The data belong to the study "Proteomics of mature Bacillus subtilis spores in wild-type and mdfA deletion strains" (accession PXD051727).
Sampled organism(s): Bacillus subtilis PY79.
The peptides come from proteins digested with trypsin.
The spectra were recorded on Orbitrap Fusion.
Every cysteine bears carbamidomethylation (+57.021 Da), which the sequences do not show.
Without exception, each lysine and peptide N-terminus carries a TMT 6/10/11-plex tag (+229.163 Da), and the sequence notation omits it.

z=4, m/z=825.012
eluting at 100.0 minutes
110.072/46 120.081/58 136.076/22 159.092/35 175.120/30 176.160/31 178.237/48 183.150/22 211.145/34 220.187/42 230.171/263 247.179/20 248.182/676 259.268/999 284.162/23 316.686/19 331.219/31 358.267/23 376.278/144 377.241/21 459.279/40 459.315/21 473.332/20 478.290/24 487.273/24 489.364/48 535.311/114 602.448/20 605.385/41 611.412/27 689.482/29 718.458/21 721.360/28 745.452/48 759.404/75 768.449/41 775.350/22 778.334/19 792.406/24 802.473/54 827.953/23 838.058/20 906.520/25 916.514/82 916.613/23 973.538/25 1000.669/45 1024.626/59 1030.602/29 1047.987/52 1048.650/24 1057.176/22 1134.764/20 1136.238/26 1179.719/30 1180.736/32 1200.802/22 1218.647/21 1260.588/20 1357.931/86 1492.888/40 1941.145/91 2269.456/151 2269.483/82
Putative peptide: TFGPLGNLPLIDKDKPTLSLIK (very strong, 99%)
Molecular formula: C143[13C]16H266N30[15N]4O39; Cleavages seen: 12 of 21; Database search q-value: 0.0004; Protein: Bifunctional cytochrome P450/NADPH--P450 reductase 1 (cypD, O08394); Position in protein: 12-33; Organism: Bacillus subtilis; Stretches of unproven order: P4-L5, L8-D14, P16-L18
Matched peaks: imm. F 120.081, cleaved tag 230.171, b1 331.219, y1-H2O 358.267, y1 376.278, b2 478.290, y2 489.364, b3 535.311, y3 602.448, y4 689.482, b5 745.452, b6 802.473, b7 916.514, y7 1000.669, y8 1357.931